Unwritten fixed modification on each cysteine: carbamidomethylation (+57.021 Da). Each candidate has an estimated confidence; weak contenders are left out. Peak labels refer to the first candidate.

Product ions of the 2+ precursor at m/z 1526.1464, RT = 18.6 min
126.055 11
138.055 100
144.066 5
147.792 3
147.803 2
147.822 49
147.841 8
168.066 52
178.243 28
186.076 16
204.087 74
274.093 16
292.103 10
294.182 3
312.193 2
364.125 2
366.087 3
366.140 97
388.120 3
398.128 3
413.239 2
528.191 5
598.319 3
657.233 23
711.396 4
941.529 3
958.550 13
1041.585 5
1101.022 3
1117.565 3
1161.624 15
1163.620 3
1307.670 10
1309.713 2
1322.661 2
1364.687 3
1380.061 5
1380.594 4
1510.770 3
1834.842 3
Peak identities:
312.193 b3
413.239 b4
598.319 b6
711.396 b7
294.182 b3-H2O
138.055 HexNAc fragment
144.066 HexNAc fragment
168.066 HexNAc-2H2O
186.076 HexNAc-H2O
204.087 HexNAc
366.140 HexHexNAc
528.191 Hex2HexNAc
958.550 Y0
1161.624 Y1
1307.670 Y1+Fuc
1510.770 Y2+Fuc
Peptide: TPLTANITK with an N-glycan of about 2093 Da, composition not settled (good, 90%)
Observed mass: 3050.278 Da

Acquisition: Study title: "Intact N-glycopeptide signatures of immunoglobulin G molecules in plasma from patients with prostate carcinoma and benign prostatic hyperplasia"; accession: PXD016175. Sample source (organism): Homo sapiens. Experimental condition: material: blood plasma, purified IgG; clinical group: prostate carcinoma; extract: HILIC N-glycopeptide enrichment. Digestion: trypsin. These are HCD spectra acquired on Orbitrap Fusion Lumos.